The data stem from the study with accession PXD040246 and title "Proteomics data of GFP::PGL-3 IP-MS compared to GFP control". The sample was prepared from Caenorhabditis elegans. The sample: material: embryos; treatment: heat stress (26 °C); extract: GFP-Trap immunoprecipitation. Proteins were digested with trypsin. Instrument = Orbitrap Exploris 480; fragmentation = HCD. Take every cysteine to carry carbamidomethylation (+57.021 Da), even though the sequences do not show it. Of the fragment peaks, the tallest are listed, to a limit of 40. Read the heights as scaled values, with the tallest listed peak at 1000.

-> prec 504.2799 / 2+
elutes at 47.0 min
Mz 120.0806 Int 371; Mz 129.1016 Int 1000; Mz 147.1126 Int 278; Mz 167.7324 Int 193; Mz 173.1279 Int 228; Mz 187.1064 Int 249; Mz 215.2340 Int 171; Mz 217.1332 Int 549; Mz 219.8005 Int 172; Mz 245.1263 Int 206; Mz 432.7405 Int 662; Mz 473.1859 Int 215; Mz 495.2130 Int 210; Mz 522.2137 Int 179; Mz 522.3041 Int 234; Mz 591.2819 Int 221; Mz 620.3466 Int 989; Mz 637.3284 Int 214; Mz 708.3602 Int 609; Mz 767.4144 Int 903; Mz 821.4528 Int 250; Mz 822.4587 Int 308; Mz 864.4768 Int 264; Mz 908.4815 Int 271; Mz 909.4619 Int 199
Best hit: VSIADFSLR [99%]
PTMs: none | Theoretical neutral mass: 1006.5447 Da | Matched intensity: 24% | Protein: Pre-mRNA processing factor 4 (PRP4)-like domain-containing protein (prp-4, Q93339) | Species: Caenorhabditis elegans | Order taken from the database: F6-R9
Peaks accounted for:
522.3041,y4
637.3284,y5
708.3602,y6
821.4528,y7
908.4815,y8
187.1064,b2
120.0806,imm(F)